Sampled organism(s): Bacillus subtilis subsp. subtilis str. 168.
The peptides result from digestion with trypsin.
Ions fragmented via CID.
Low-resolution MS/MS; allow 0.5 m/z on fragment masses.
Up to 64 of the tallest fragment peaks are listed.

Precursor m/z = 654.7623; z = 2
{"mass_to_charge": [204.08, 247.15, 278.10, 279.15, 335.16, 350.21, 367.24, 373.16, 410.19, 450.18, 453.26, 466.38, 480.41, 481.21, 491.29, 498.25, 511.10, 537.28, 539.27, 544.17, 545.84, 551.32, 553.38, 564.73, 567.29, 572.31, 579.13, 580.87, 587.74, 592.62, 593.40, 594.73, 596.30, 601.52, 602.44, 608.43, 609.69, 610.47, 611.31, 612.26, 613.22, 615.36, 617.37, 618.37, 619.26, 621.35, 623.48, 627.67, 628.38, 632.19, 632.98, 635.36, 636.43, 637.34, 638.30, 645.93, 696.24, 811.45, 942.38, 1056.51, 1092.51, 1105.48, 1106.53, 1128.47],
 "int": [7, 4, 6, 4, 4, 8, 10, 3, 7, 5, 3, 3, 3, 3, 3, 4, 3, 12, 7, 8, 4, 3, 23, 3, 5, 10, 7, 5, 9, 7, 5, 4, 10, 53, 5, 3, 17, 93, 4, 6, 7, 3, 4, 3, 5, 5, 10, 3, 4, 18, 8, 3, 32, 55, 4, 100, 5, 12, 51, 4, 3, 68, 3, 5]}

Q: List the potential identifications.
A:
- SEVHNEDMYNA - 99%

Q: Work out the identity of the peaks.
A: 204.08 = y(2); 350.21 = y(3)-NH3; 367.24 = y(3); 453.26 = b(4); 481.21 = y(4)-NH3; 498.25 = y(4); 539.27 = a(5); 553.38 = b(9)²⁺; 567.29 = b(5); 596.30 = y(5)-NH3; 610.47 = b(10)²⁺; 613.22 = y(5); 645.93 = precursor-H2O²⁺; 696.24 = b(6); 811.45 = b(7); 942.38 = b(8); 1092.51 = y(9); 1105.48 = b(9); 1106.53 = b(9) isotope

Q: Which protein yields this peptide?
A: Ribosome hibernation promotion factor (yvyD, P28368), residues 66 to 76.